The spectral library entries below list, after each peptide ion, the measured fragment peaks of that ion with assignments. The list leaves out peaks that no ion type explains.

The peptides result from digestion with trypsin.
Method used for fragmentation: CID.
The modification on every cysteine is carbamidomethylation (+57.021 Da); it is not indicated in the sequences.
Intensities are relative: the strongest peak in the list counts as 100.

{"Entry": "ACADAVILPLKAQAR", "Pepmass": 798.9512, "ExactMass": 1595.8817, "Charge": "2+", "m_z": [86.096, 175.121, 232.075, 258.109, 286.140, 303.111, 347.103, 357.176, 392.250, 418.139, 448.792, 461.185, 489.172, 588.245, 590.384, 647.890, 683.428, 701.327, 763.430, 783.479, 790.448, 814.411, 896.571, 1009.656, 1108.722], "intensity": [25, 18, 79, 7, 11, 6, 20, 28, 26, 68, 15, 8, 50, 80, 43, 14, 32, 44, 5, 100, 9, 15, 73, 81, 18], "ion": ["L/I immonium", "y1", "b2", "int ADA", "int DAV", "b3", "int CAD", "int ADAV", "y7++", "b4", "y8++", "a5", "b5", "b6", "y11++", "y12++", "y13++", "b7", "y14++", "y7", "precursor-NH3++", "b8", "y8", "y9", "y10"]}
Match confidence: 0.99